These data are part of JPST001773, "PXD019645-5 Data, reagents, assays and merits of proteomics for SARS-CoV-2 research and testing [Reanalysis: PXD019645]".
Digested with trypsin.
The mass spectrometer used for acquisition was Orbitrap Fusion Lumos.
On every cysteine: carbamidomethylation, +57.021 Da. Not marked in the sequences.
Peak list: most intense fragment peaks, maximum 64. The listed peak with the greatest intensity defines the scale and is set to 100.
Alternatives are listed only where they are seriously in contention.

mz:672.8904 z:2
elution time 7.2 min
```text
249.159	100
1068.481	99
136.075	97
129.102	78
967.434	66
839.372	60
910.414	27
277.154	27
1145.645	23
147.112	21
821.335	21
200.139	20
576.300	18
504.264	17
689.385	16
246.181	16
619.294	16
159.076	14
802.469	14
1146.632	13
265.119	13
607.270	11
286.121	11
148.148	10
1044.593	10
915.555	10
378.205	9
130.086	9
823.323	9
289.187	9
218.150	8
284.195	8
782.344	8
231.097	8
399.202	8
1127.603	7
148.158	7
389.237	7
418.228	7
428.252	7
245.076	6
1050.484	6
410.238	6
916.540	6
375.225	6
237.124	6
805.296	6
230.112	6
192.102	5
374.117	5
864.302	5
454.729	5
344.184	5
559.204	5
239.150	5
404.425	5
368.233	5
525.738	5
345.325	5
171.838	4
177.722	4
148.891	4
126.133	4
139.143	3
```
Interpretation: AKTELLLSAEAAK
Confidence: 99%
Modifications: none
Mass error: +0.2 ppm
Cleavages seen: 10 of 12
Order taken from the database: A1-K2, S8-A9
What each peak is:
ion	m/z
y1-18	129.102
y1-17	130.086
y1	147.112
b2	200.139
y2	218.150
y3	289.187
y4	418.228
y6	576.300
y7	689.385
y8	802.469
y9	915.555
y10	1044.593
y11	1145.645